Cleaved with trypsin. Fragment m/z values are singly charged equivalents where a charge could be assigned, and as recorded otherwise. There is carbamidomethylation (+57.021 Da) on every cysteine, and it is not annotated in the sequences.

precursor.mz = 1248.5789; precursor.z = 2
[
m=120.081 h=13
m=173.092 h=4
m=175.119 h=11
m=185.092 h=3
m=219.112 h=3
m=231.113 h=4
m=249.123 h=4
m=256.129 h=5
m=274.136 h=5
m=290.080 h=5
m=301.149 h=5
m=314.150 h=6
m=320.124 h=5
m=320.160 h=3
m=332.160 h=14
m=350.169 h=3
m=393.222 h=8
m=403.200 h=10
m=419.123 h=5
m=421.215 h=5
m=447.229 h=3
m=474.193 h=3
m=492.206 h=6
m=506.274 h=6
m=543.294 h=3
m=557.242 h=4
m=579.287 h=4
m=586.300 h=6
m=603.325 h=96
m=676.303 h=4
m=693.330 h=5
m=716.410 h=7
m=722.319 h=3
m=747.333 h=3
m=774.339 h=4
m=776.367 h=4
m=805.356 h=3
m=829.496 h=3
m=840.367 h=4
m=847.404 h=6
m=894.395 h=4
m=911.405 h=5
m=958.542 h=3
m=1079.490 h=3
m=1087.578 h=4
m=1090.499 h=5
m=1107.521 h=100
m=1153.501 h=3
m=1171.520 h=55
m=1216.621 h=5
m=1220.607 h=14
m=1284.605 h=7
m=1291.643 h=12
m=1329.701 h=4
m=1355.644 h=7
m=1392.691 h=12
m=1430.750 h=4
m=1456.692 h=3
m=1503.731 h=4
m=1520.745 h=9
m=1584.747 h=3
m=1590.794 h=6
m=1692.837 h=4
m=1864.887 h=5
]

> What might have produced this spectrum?
#1 FTTAFGDTAQTAIPYAM[Oxidation]NGEFAR | 99%

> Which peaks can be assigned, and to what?
1107.521 (y10-CH4SO), 1171.520 (y10), 332.160 (b3-H2O), 1220.607 (y11-CH4SO), 120.081 (Imm-F), 1392.691 (y13-CH4SO), 1291.643 (y12-CH4SO), 175.119 (y1), 403.200 (b4-H2O), 1520.745 (y14-CH4SO), 393.222 (y3), 1355.644 (y12), 1284.605 (y11), 847.404 (y8-CH4SO), 693.330 (y6), 301.149 (internal TAQ), 1864.887 (y18-CH4SO), 911.405 (y8), 320.124 (internal FGD), 579.287 (y5), 1692.837 (y16-CH4SO), 776.367 (y7-CH4SO), 840.367 (y7), 231.113 (b2-H2O), 249.123 (b2), 676.303 (y6-NH3), 894.395 (b9-H2O), 320.160 (internal TAF), 350.169 (b3), 1456.692 (y13), 1584.747 (y14), 1153.501 (y10-H2O), 722.319 (b7-H2O)

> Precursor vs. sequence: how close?
The theoretical m/z is 1248.5786, which gives an error of +0.2 ppm.

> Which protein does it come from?
Vesicle-associated membrane protein 7 (LOC118263355, A0A2H1VBH0, Spodoptera frugiperda), residues 86 to 108 (other genes whose proteins hold it: 1).